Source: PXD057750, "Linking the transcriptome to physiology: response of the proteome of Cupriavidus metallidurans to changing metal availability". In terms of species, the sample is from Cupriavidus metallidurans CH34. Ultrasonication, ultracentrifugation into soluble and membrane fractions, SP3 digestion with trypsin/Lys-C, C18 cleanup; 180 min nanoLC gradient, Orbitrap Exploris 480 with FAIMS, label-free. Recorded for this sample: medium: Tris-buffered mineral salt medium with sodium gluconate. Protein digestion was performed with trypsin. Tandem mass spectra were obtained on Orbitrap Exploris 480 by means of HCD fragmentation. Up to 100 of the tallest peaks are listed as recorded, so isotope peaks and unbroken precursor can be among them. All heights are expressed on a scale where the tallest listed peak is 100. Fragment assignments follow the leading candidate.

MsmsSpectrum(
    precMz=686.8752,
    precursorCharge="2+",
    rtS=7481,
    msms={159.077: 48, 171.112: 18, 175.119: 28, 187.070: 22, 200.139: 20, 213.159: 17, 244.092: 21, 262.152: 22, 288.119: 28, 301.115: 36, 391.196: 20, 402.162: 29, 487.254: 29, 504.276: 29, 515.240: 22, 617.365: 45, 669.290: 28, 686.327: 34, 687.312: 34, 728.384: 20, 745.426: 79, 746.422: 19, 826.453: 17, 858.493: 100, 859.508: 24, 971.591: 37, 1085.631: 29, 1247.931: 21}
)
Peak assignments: 175.119 is y(1) +R; 262.152 is y(2) +S; 391.196 is y(3) +E; 504.276 is y(4) +L; 617.365 is y(5) +L; 745.426 is y(6) +Q; 858.493 is y(7) +L; 971.591 is y(8) +L; 1085.631 is y(9) +N; 159.077 is b(2) +TG; 288.119 is b(3) +E; 402.162 is b(4) +N; 515.240 is b(5) +L; 487.254 is y(4)-NH3; 728.384 is y(6)-NH3; 187.070 is internal GE; 244.092 is internal EN; 301.115 is internal GEN
Candidate sequences: {"TGENLLQLLESR": "99%"}
PTMs: none | Cleavages seen: 10 of 11 | Protein: Small ribosomal subunit protein uS4 (rpsD, Q1LI62) | Organism: Cupriavidus metallidurans | Measured neutral mass: 1371.736 Da